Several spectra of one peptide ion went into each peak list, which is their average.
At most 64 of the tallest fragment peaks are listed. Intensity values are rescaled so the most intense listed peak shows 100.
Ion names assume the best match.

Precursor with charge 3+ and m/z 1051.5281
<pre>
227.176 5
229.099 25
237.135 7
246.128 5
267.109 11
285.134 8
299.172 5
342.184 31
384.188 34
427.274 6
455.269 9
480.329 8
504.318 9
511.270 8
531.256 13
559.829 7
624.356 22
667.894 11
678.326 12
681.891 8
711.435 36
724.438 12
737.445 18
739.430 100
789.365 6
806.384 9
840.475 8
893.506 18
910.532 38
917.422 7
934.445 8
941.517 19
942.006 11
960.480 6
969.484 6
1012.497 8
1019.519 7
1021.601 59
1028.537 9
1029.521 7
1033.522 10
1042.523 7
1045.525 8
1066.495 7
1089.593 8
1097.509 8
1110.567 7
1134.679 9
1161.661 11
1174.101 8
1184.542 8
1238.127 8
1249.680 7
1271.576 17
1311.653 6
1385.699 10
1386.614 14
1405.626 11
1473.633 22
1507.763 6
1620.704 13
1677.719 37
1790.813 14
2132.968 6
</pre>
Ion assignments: internal LL 227.18, internal PM 229.10, b2-17 237.14, internal HE 267.11, internal FH 285.13, internal PML 342.18, y3 384.19, internal PMLL 455.27, b4 480.33, internal PGKPM 511.27, y4 531.26, b10^2+ 559.83, internal PGKPML 624.36, y5 678.33, b12^2+ 681.89, a6 711.44, b6 739.43, y6-17 789.37, y6 806.38, b15^2+ 840.48, b8 893.51, y7-17 917.42, y7 934.45, b17^2+ 941.52, b17^2+ iso1 942.01, b19-18^2+ 1019.52, b9 1021.60, b19^2+ 1028.54, parent-18^3+ 1045.53, y18^2+ 1066.50, y8 1097.51, b21^2+ 1174.10, y9 1184.54, b22^2+ 1238.13, b11 1249.68, y10 1271.58, b23^2+ 1311.65, y11 1386.61, y12 1473.63, y13 1620.70, y14 1677.72, y15 1790.81
Sequence: RPLLC[Carbamidomethyl]VPGKPMLLGFSDSSYQQFFHEV
Certainty: very strong
Competing matches: nothing close
Elemental formula: C145H218N36O39S2; Matched intensity: 76%; Bonds covered: 19 of 26; Protein's organism: Escherichia coli

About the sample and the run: Sample species: Escherichia coli. The spectra were recorded with HCD fragmentation.